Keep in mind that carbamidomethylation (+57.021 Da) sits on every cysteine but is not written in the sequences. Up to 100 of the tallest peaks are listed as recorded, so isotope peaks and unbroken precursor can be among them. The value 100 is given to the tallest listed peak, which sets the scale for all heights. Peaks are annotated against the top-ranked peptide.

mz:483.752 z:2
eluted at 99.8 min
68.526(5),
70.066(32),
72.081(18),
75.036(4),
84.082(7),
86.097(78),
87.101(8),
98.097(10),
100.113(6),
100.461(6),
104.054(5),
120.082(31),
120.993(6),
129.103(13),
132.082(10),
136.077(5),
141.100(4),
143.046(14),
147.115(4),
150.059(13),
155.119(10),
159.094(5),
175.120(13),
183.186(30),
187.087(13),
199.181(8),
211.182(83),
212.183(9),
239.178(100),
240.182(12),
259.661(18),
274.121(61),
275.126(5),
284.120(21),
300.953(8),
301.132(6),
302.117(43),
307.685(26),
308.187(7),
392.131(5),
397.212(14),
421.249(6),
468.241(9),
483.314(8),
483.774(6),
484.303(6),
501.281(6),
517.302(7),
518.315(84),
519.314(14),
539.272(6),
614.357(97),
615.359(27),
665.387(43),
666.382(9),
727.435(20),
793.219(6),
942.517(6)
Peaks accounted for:
175.120  y1
518.315  y4
259.661  y4(2+)
665.387  y5
302.117  b2
274.121  a2
70.066  imm. P
72.081  imm. V
120.082  imm. F
159.094  imm. W
275.126  a2 13C
519.314  y4 13C
Hits:
  DWFPVFR	fairly high
PTMs: none
Molecular formula: C49H63N11O10
Calculated monoisotopic mass: 965.4759 Da
Explained intensity: 32%
Backbone bonds with an ion: 3 of 6
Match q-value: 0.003
Organism: Homo sapiens
Neutral mass: 965.489 Da
Peptide ends: one end was not made by the enzyme
Residues whose order the peaks leave open: D1-W2, P4-F6

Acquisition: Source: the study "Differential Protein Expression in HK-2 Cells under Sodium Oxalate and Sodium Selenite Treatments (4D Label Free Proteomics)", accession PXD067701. The sample is from Homo sapiens. Sample details: strain: HK-2; material: cells. Enzyme used for proteolysis: trypsin. Acquired on Q Exactive with HCD.